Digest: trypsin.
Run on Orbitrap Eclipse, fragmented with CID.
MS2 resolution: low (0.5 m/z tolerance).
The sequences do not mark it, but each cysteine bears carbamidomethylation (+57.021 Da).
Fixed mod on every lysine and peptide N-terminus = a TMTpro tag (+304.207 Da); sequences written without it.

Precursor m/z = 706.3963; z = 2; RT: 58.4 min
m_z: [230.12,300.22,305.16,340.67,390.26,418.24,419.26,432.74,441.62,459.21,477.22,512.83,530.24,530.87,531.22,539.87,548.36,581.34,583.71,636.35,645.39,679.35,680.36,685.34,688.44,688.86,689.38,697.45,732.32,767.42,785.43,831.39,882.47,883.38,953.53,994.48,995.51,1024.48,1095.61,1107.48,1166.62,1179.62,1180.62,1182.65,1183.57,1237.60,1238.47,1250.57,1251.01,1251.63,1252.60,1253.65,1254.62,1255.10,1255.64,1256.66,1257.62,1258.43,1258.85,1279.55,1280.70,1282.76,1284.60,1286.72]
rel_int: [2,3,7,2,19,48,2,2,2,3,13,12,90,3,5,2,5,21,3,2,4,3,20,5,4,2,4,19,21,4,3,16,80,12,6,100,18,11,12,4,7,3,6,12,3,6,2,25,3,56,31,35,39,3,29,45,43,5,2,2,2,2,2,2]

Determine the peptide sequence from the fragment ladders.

Precursor m/z 706.3963, charge 2+, neutral mass 1410.778 Da.

From a start of water plus a proton (19.018), the y ions read from the C-terminal end:
y 459.21: +440.19 = unidentified residues
y 530.24: +71.03 = A
y 645.39: +115.15 = D
y 732.32: +86.93 = S
y 831.39: +99.07 = V
y 994.48: +163.09 = Y
Last y ion to MH+: 417.31 = L/I with the terminal +304.21

With a proton (1.007) as the starting point, the b ladder from the N-terminus reads:
b1 418.24: +417.23 = L/I with the terminal +304.21
b2 581.34: +163.10 = Y
b3 680.36: +99.02 = V
b4 767.42: +87.06 = S
b5 882.47: +115.05 = D
b6 953.53: +71.06 = A
b7 1024.48: +70.95 = A
b8 1095.61: +71.13 = A
b9 1166.62: +71.01 = A
b10 1237.60: +70.98 = A
MH+ minus water minus the last b ion: 156.17 = R

The match is IYVSDAAAAAR (calculated mass 1410.779 Da). The steps do not tell L from I, so the letters chosen there are not shown by the ladders.

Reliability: high
Ions assigned: y5 459.21; y5(2+) 230.12; y6 530.24; y7 645.39; y8 732.32; y9 831.39; y10 994.48; b1 418.24; b2 581.34; b3 680.36; b4 767.42; b5 882.47; b6 953.53; b7 1024.48; b8 1095.61; b9 1166.62; b10 1237.60; y3-NH3 300.22; a1 390.26; parent-H2O(2+) 697.45; b1 iso1 419.26; b5 iso1 883.38; y10 iso1 995.51; b10 iso1 1238.47